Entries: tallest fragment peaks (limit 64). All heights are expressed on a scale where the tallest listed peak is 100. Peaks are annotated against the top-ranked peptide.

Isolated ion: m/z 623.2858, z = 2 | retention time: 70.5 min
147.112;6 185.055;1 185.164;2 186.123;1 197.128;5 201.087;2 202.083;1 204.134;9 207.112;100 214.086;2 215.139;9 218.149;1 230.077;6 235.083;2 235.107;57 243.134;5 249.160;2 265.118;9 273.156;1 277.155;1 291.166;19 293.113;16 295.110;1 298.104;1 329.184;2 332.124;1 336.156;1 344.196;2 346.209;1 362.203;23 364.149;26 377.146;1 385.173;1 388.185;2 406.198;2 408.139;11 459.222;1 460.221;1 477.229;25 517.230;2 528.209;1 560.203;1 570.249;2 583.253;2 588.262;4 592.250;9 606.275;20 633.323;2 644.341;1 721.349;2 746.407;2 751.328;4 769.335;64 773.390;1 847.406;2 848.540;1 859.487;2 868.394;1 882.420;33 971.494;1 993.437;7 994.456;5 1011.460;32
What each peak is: y1 at 147.11, y2-H2O at 186.12, y2 at 204.13, a2 at 207.11, internal EI-CO at 215.14, b2 at 235.11, internal EI at 243.13, internal IY-CO at 249.16, internal YE-CO at 265.12, y3-H2O at 273.16, internal IY at 277.16, y3 at 291.17, internal YE at 293.11, a3 at 336.16, y4-H2O at 344.20, y4 at 362.20, b3 at 364.15, y7(2+) at 385.17, internal YEI-H2O at 388.19, internal YEI at 406.20, internal YED at 408.14, b4-H2O at 459.22, b4 at 477.23, y6-H2O at 588.26, y6 at 606.28, b6-H2O at 751.33, b6 at 769.34, y8 at 882.42, y9 at 1011.46
Candidates, best first:
  AYEIYEDASGK, 99%
Calculated mass: 1244.5561 Da
Precursor mass error: +0.8 ppm
Intensity explained: 86%
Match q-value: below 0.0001
Protein: Peptidase M3 (B9G79_03510, A0A1Z3ND55)
Location: 395-405
Order not fixed by the main ion series: A1-Y2

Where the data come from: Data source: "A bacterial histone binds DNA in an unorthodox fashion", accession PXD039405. The sample was digested using trypsin. Fragmentation mode: HCD.